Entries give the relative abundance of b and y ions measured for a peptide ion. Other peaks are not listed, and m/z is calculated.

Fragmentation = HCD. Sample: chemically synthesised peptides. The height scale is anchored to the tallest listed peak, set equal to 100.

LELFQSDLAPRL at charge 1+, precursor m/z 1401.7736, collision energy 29
243.134 2 b2
356.218 5 b3
385.256 13 y3
456.293 15 y4
503.286 2 b4
569.377 100 y5
631.345 3 b5
684.404 3 y6
718.377 1 b6
771.436 3 y7
833.404 8 b7
899.495 2 y8
946.488 5 b8
1017.525 9 b9
1046.563 3 y9
1159.647 37 y10
1270.679 11 b11
1288.690 77 y11

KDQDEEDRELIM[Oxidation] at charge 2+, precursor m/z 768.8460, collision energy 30
166.053 68 y1
244.129 27 b2
279.137 39 y2
372.188 11 b3
392.221 3 y3
487.215 31 b4
508.718 4 b8^2
573.239 25 b9^2
629.781 97 b10^2
677.365 20 y5
686.323 100 b11^2
745.300 6 b6
792.392 15 y6
860.327 14 b7
921.435 18 y7
1050.477 25 y8
1145.471 6 b9
1165.504 19 y9
1258.555 23 b10
1293.563 13 y10
1371.639 11 b11
1408.590 24 y11

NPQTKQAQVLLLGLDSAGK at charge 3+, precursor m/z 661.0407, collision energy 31
147.113 7 y1
204.134 9 y2
212.103 4 b2
275.171 7 y3
340.162 5 b3
362.203 17 y4
380.714 3 y8^2
384.704 2 b7^2
437.256 1 y9^2
448.733 16 b8^2
477.230 13 y5
498.267 34 b9^2
554.809 29 b10^2
569.304 4 b5
590.314 11 y6
611.351 7 b11^2
647.336 100 y7
696.404 2 b13^2
697.363 3 b6
760.420 71 y8
768.400 6 b7
821.480 3 y16^2
873.504 47 y9
885.510 1 y17^2
896.458 12 b8
986.588 24 y10
995.527 11 b9
1085.656 7 y11
1108.611 6 b10
1221.695 2 b11

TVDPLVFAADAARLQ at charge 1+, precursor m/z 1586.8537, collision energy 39
201.123 6 b2
260.160 12 y2
316.150 17 b3
413.203 18 b4
487.299 13 y4
526.287 11 b5
558.336 100 y5
625.356 18 b6
673.363 10 y6
1271.711 51 y12

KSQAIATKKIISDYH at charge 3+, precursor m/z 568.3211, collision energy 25
156.077 42 y1
216.134 4 b2
319.140 65 y2
415.230 2 b4
434.167 3 y3
438.235 22 y7^2
478.798 33 b9^2
502.282 2 y8^2
521.199 12 y4
528.314 6 b5
535.340 27 b10^2
552.806 2 y9^2
588.325 6 y10^2
591.882 14 b11^2
599.351 6 b6
634.283 22 y5
635.398 2 b12^2
644.867 4 y11^2
680.385 6 y12^2
692.912 100 b13^2
700.399 7 b7
744.414 12 y13^2
747.367 25 y6
774.443 36 b14^2
787.930 66 y14^2
828.494 15 b8
875.462 8 y7
1175.642 2 y10

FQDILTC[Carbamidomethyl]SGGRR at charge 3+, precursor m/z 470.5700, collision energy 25
175.119 1 y1
266.651 1 y5^2
276.134 11 b2
346.666 1 y6^2
391.161 5 b3
397.190 4 y7^2
445.263 1 y4
453.732 13 y8^2
504.245 1 b4
510.274 15 y9^2
532.295 1 y5
567.788 100 y10^2
631.817 20 y11^2
692.326 1 y6
793.373 1 y7

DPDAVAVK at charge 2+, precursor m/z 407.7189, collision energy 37
147.113 100 y1
213.087 53 b2
244.166 3 y5^2
246.181 52 y2
317.218 65 y3
328.114 29 b3
350.205 17 y7^2
399.151 15 b4
416.287 20 y4
487.324 25 y5
498.219 6 b5
602.351 43 y6
699.404 2 y7

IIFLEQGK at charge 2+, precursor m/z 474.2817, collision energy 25
147.113 19 y1
227.175 31 b2
361.198 16 y6^2
417.740 24 y7^2
721.388 100 y6
834.472 9 y7

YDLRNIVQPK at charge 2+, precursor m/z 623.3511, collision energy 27
147.113 2 y1
244.166 51 y2
279.098 1 b2
372.224 3 y3
388.208 1 b6^2
427.764 1 y7^2
437.743 1 b7^2
471.293 2 y4
484.306 100 y8^2
501.772 3 b8^2
541.819 1 y9^2
548.283 1 b4
550.298 1 b9^2
662.326 1 b5
698.420 1 y6
775.410 4 b6
854.521 1 y7
874.478 12 b7
967.605 1 y8
1002.537 38 b8

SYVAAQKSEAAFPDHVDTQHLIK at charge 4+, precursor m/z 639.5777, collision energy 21
147.113 2 y1
251.103 42 b2
350.171 18 b3
421.208 4 b4
482.740 3 b9^2
492.245 2 b5
518.259 2 b10^2
531.279 2 y14^3
553.777 4 b11^2
603.317 2 y10^2
620.304 2 b6
627.312 4 b12^2
646.002 3 y17^3
651.844 15 y11^2
688.688 4 y18^3
712.367 20 y19^3
725.378 9 y12^2
736.047 77 y20^3
760.896 8 y13^2
769.069 100 y21^3
796.415 14 y14^2
860.936 3 y15^2
904.452 3 y16^2
953.541 2 y8
1106.548 2 b11

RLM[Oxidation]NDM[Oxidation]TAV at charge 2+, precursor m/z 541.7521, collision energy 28
118.086 24 y1
189.123 49 y2
323.652 35 b5^2
397.170 85 b6^2
417.228 25 b3
447.694 60 b7^2
483.213 11 b8^2
646.298 58 b5
793.333 57 b6
894.381 100 b7
965.418 60 b8

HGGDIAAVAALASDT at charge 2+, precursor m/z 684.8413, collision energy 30
120.066 7 y1
195.088 2 b2
235.092 12 y2
311.651 3 b7^2
322.124 6 y3
361.185 39 b8^2
367.136 4 b4
393.162 7 y4
396.704 100 b9^2
432.222 76 b10^2
480.220 5 b5
488.764 20 b11^2
506.246 5 y5
524.283 4 b12^2
551.257 8 b6
567.799 1 b13^2
577.283 2 y6
622.294 23 b7
648.320 2 y7
721.363 28 b8
747.388 1 y8
792.400 25 b9
818.425 1 y9
863.437 64 b10
976.521 17 b11
1047.558 12 b12
1134.590 2 b13

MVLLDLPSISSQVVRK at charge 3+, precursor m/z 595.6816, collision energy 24
231.116 23 b2
344.200 10 b3
457.284 2 b4
550.825 11 y10^2
572.311 1 b5
607.367 10 y11^2
664.880 30 y12^2
721.422 38 y13^2
777.964 100 y14^2
803.473 2 y7
827.499 11 y15^2
1100.642 4 y10

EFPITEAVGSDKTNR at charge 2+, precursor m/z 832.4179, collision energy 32
175.119 3 y1
277.118 14 b2
289.162 1 y2
374.171 8 b3
390.210 3 y3
438.730 1 y8^2
474.249 3 y9^2
487.255 3 b4
518.305 15 y4
538.770 3 y10^2
588.303 3 b5
589.294 20 y11^2
633.331 3 y5
645.836 4 y12^2
694.362 100 y13^2
717.345 2 b6
720.363 9 y6
767.897 7 y14^2
777.385 53 y7
788.383 3 b7
876.453 31 y8
887.451 2 b8
947.490 32 y9
1076.533 22 y10
1177.581 44 y11
1290.665 8 y12
1387.718 12 y13